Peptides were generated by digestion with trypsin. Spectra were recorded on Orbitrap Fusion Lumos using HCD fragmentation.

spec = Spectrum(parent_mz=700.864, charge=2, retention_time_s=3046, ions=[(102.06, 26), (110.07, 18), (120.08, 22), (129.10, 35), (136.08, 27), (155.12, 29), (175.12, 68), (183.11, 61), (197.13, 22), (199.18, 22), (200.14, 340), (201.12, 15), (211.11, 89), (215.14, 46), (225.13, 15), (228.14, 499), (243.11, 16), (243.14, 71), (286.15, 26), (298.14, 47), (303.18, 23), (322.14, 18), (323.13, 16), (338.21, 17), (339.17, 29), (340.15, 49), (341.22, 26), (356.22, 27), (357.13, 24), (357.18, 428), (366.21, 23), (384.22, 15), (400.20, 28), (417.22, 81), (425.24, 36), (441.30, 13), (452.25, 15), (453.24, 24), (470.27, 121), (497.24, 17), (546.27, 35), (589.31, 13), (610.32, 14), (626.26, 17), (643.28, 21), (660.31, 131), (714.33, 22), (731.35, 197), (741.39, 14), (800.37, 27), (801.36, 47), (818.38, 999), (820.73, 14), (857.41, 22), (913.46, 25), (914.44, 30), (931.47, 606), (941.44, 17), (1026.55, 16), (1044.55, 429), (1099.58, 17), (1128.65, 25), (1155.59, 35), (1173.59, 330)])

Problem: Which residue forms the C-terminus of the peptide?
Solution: Arginine, symbol R.

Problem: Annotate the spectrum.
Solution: 102.06: E immonium; 175.12: y1; 183.11: internal IS-H2O; 200.14: a2; 201.12: internal IS; 211.11: b2-NH3; 215.14: internal LE-CO; 225.13: internal LE-H2O; 228.14: b2; 243.11: internal NQ; 243.14: internal LE; 286.15: y2-NH3; 303.18: y2; 338.21: internal LEL-H2O; 339.17: b3-H2O; 340.15: b3-NH3; 356.22: internal LEL; 357.18: b3; 400.20: y3-NH3; 417.22: y3; 452.25: b4-H2O; 453.24: b4-NH3; 470.27: b4; 546.27: y4; 643.28: y5-NH3; 660.31: y5; 714.33: y6-NH3; 731.35: y6; 800.37: y7-H2O; 801.36: y7-NH3; 818.38: y7; 913.46: y8-H2O; 914.44: y8-NH3; 931.47: y8; 1026.55: y9-H2O; 1044.55: y9; 1155.59: y10-H2O; 1173.59: y10

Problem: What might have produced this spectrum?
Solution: NLELISANENQR (99%)

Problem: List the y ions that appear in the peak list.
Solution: y1, y2, y3, y4, y5, y6, y7, y8, y9 and y10.

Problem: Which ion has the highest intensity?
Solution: m/z 818.38 is due to y7, that is, the last 7 residues (SANENQR), charge 1+.